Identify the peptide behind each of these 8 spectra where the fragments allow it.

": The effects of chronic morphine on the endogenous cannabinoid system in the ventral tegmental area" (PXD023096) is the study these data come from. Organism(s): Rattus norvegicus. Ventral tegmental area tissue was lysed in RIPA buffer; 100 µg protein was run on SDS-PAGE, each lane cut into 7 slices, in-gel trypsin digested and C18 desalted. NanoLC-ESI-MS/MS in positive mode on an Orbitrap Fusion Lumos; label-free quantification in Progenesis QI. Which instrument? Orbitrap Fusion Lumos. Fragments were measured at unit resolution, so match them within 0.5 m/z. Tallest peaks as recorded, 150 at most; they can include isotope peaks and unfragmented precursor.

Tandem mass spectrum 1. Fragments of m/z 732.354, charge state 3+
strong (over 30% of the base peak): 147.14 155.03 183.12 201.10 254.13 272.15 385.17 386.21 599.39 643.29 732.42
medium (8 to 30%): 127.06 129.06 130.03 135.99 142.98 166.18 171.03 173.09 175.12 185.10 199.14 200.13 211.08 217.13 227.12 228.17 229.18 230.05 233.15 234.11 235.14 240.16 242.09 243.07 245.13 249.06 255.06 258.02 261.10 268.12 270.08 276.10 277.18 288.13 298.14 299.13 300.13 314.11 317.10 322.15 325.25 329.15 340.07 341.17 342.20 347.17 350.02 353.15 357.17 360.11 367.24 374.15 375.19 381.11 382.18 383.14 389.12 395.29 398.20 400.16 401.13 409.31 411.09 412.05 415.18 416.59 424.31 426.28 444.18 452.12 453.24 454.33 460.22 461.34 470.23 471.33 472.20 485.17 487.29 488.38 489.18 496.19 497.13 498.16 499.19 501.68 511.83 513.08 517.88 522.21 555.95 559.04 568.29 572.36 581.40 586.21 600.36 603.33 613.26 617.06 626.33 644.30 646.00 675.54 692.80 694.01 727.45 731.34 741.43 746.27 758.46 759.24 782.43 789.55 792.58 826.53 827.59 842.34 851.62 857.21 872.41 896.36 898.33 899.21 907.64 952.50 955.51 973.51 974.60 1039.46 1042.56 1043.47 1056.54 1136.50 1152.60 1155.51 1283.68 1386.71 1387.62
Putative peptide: LSASIKLELNTM(+15.99)PEDPS(+79.97)PR isolated at M+1
Certainty: strong
Neutral mass: 2194.040 Da (M+1 peak)
Matched peaks: 173.09 a2, 175.12 y1, 183.12 b2-H2O, 201.10 b2, 254.13 y2-H2O or b3-H2O, 272.15 y2 or b3, 341.17 y3-H3PO4 or b4-H2O, 357.17 b7²⁺, 472.20 b5, 741.43 y12²⁺, 955.51 b9

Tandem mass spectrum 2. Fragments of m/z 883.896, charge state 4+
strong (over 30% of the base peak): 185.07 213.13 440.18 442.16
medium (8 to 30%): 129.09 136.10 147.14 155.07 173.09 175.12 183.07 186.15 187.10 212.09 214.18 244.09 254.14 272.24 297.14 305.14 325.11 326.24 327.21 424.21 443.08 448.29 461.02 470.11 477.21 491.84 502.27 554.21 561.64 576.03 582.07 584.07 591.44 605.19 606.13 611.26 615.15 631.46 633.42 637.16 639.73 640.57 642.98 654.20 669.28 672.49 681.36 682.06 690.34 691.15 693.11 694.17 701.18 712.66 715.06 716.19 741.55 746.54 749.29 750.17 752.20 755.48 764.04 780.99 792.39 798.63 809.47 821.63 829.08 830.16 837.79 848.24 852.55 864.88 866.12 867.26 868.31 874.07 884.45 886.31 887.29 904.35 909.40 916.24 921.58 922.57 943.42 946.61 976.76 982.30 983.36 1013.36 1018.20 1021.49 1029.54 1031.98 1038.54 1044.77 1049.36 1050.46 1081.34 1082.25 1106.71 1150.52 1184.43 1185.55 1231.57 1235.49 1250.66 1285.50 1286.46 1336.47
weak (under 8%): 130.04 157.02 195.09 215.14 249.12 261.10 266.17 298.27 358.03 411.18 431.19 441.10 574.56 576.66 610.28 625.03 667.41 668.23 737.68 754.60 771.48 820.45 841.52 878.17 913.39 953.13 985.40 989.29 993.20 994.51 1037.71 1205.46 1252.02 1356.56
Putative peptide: LVIPGGIDTSTHFHQT(+79.97)FMNATCVDDFYHGTK
Certainty: weak
Not ruled out: LVIPGGIDTSTHFHQTFMNAT(+79.97)CVDDFYHGTK - very weak; LVIPGGIDTS(+79.97)THFHQTFMNATCVDDFYHGTK - very weak; LVIPGGIDT(+79.97)STHFHQTFMNATCVDDFYHGTK - very weak
These differ only in where the modification sits.
Neutral mass: 3531.555 Da
Matched peaks (first sequence): 136.10 immonium Y, 147.14 y1, 185.07 a2, 195.09 b2-H2O, 213.13 b2, 305.14 y3, 424.21 y4-H2O, 442.16 y4, 443.08 y4+i, 605.19 y5, 982.30 y8, 1029.54 y17²⁺, 1031.98 b18²⁺, 1081.34 y9, 1082.25 y9+i, 1184.43 y10, 1185.55 y10+i, 1285.50 y11, 1286.46 y11+i, 1356.56 y12

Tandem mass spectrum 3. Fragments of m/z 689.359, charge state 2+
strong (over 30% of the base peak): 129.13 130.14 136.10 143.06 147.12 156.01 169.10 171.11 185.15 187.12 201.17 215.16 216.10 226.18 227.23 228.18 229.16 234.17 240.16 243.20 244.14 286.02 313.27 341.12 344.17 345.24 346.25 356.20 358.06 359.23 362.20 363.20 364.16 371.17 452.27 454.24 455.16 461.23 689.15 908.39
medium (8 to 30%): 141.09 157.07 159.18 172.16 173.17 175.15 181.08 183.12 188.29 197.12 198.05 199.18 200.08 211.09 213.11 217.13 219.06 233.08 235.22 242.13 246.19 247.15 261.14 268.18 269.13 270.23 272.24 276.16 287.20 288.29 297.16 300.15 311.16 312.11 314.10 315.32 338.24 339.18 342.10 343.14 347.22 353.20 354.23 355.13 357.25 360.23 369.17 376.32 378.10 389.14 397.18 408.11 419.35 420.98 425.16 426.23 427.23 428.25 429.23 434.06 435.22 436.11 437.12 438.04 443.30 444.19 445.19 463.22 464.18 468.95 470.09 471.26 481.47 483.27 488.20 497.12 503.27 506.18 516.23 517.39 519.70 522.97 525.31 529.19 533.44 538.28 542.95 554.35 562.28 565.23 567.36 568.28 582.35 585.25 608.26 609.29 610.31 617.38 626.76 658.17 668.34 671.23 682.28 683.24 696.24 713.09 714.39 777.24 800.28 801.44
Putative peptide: none found
Neutral mass: 1376.703 Da

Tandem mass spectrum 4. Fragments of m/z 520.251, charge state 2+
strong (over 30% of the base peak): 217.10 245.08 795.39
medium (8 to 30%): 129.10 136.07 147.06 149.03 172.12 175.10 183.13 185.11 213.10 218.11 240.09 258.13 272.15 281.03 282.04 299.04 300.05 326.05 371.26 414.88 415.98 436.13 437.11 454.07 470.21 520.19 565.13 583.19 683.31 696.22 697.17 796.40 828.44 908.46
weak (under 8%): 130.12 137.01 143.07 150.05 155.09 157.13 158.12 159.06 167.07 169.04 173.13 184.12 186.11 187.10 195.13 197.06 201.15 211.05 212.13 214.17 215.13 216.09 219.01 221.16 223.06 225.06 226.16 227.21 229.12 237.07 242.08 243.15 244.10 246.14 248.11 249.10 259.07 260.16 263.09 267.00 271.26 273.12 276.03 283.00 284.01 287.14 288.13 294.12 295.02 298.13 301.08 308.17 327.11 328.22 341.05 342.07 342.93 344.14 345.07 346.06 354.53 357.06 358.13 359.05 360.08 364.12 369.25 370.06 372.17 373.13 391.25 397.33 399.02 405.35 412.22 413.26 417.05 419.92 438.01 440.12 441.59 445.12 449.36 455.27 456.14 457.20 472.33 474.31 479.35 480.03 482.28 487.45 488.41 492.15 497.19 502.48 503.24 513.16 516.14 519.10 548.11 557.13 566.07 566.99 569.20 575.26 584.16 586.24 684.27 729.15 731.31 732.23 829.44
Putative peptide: LCT(+79.97)PGELVK
Certainty: strong
Neutral mass: 1038.487 Da
Matched peaks: 129.10 y1-H2O, 147.06 y1, 217.10 b2, 245.08 y4²⁺, 300.05 b3-H3PO4, 414.88 y8-H3PO4²⁺, 454.07 b5-H3PO4, 455.27 b5-H3PO4+i, 470.21 y4-H2O, 583.19 b6-H3PO4, 584.16 b6-H3PO4+i, 696.22 b7-H3PO4, 697.17 b7-H3PO4+i, 795.39 b8-H3PO4, 796.40 b8-H3PO4+i, 828.44 y8-H3PO4, 829.44 y8-H3PO4+i, 908.46 y8-H2O

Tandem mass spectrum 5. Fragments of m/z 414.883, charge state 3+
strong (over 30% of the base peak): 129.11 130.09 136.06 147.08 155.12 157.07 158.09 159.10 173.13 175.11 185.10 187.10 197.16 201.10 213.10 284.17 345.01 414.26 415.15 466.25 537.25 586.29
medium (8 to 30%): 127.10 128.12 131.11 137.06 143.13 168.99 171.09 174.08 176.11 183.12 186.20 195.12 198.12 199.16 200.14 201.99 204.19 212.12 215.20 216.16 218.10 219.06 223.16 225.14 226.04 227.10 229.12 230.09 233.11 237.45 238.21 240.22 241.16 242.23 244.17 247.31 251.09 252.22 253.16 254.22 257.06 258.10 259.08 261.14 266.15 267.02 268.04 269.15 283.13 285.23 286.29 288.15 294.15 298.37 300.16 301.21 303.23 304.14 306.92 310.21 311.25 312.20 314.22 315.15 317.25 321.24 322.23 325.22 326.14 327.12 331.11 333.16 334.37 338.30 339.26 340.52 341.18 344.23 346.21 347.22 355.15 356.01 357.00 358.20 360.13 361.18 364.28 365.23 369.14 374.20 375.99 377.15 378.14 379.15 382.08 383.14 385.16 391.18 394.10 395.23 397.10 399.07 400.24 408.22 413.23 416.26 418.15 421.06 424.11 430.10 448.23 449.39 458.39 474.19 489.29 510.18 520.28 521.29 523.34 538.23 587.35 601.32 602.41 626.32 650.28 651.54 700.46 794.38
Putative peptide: none found
Neutral mass: 1241.627 Da

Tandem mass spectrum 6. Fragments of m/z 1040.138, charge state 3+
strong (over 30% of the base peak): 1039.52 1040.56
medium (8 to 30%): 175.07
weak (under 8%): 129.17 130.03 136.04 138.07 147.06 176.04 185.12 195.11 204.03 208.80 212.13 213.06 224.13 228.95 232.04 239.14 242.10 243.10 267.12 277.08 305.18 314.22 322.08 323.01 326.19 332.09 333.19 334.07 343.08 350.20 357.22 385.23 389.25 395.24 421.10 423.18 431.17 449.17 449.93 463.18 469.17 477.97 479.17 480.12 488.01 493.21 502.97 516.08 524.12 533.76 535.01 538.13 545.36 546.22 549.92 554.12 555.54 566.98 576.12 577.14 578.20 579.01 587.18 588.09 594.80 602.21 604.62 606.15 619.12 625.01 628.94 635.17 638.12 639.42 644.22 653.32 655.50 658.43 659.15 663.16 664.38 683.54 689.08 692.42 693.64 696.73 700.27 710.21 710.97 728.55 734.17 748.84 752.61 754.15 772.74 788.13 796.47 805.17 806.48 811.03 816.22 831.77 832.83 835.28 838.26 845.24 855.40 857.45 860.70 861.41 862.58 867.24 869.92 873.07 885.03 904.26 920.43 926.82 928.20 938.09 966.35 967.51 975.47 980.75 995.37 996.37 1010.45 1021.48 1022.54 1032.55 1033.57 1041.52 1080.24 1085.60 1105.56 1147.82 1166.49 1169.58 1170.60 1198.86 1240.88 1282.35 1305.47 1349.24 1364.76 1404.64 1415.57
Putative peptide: VRNAS(+79.97)GDSGFVPNNILDIMRTPES(+79.97)GVGR
Certainty: weak
Not ruled out: VRNASGDS(+79.97)GFVPNNILDIMRTPES(+79.97)GVGR - very weak; VRNASGDSGFVPNNILDIMRT(+79.97)PES(+79.97)GVGR - very weak; VRNAS(+79.97)GDSGFVPNNILDIMRT(+79.97)PESGVGR - very weak
These differ only in where the modification sits.
Neutral mass: 3117.392 Da
Matched peaks (first sequence): 175.07 y1, 232.04 y2, 333.19 b6²⁺, 423.18 b4-H2O, 861.41 b16²⁺, 867.24 b8

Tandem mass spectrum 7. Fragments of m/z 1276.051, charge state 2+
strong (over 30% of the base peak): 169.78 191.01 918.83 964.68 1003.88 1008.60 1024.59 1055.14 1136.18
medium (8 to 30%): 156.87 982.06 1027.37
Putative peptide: no reliable match
Neutral mass: 2550.087 Da

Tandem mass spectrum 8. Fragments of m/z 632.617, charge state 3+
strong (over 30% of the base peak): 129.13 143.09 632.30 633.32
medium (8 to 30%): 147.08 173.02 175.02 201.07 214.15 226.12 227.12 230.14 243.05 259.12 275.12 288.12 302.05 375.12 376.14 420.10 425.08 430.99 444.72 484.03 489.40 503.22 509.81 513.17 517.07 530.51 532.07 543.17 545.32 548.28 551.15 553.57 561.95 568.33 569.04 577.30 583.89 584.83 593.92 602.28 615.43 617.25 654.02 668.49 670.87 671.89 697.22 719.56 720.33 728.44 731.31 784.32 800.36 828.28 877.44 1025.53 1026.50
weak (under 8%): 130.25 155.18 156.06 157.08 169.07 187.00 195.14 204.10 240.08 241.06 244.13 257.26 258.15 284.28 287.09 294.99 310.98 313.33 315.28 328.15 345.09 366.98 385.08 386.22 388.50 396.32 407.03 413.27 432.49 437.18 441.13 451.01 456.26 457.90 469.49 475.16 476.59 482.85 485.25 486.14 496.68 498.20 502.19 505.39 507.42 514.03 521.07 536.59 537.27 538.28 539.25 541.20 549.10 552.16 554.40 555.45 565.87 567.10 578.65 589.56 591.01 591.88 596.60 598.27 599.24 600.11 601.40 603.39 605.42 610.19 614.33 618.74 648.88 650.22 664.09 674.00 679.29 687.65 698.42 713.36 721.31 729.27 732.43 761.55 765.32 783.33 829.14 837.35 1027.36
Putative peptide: AAAEDGEEPKS(+79.97)EPETKK
Certainty: very strong
Neutral mass: 1894.829 Da
Matched peaks: 129.13 y1-H2O, 143.09 b2, 147.08 y1, 214.15 b3, 275.12 y2, 376.14 y3, 602.28 y5, 603.39 y5+i, 670.87 y12-H3PO4²⁺, 728.44 y13-H3PO4²⁺, 731.31 y6, 732.43 y6+i, 800.36 y7-H3PO4, 877.44 y15²⁺